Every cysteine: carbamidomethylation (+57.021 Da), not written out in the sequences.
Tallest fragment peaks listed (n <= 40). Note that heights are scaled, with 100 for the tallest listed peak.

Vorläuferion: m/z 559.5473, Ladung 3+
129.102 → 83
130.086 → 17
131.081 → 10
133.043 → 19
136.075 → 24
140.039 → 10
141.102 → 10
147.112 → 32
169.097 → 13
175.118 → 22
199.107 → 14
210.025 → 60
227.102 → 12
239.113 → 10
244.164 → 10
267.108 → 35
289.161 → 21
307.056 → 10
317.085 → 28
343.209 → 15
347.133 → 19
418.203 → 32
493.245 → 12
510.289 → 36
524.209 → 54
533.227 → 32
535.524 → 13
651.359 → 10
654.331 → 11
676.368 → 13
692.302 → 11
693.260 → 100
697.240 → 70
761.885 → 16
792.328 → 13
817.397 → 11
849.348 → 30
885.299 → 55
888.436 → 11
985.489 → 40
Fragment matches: y6 at 693.260; b6 at 697.240; b8 at 885.299; b2 at 267.108; y5 at 533.227; y4 at 418.203; y8 at 849.348; y1 at 175.118; y3 at 289.161; imm. C(cam) at 133.043; y6^2+ at 347.133; y7 at 792.328; a2 at 239.113
Proposed peptide: HEEDGEMGVCDEGGR (99%)
Modified residues: only the fixed ones; Elemental formula: C63H97N21O29S2; Precursor mass error: -0.1 ppm; Matched intensity: 44%; Taxon: Mus musculus

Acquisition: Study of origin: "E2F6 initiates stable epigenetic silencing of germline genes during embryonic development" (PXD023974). The material is from Mus musculus. Sample conditions: strain: E14TG2a embryonic stem cells; material: nuclear extract; genotype: control (no tagged E2F6); treatment: anti-HA immunoprecipitation. The measurements were made on Q Exactive Plus.